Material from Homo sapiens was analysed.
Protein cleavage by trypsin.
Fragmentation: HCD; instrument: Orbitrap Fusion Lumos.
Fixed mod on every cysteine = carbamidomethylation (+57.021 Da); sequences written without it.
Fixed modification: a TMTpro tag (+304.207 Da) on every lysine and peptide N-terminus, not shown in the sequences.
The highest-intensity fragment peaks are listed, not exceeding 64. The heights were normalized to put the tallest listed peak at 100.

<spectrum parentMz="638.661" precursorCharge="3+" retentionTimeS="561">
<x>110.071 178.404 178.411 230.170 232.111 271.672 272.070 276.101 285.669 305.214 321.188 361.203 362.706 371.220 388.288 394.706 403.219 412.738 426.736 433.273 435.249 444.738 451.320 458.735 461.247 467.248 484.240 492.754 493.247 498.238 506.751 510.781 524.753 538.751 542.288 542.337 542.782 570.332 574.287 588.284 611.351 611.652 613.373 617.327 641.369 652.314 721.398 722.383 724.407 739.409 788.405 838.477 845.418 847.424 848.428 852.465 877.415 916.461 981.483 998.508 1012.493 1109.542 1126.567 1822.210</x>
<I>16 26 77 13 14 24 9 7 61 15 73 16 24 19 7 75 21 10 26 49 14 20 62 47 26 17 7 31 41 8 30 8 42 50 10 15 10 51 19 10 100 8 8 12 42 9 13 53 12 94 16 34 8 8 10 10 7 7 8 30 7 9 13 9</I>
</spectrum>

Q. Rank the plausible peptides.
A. QHAM[Oxidation]QCVQCK - 99%

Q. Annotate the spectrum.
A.
110.07	imm(H)
276.10	internal M[Oxidation]Q
285.67	b2 2+
305.21	whole tag
321.19	b3 2+
394.71	b4 2+
433.27	b1
451.32	y1
458.74	b5 2+
538.75	b6 2+
542.34	a2
570.33	b2
588.28	b7 2+
611.35	y2
613.37	a3
617.33	prec-CH4SO 3+
641.37	b3
652.31	b8 2+
721.40	y3-H2O
722.38	y3-NH3
724.41	b4-CH4SO
739.41	y3
788.41	b4
838.48	y4
852.47	b5-CH4SO
916.46	b5
981.48	y5-NH3
998.51	y5
1012.49	b6-CH4SO
1109.54	y6-NH3
1126.57	y6

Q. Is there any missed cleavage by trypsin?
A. Zero missed sites.

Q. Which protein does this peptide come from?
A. Four and a half LIM domains protein 2 (FHL2, Q14192), residues 157 to 166.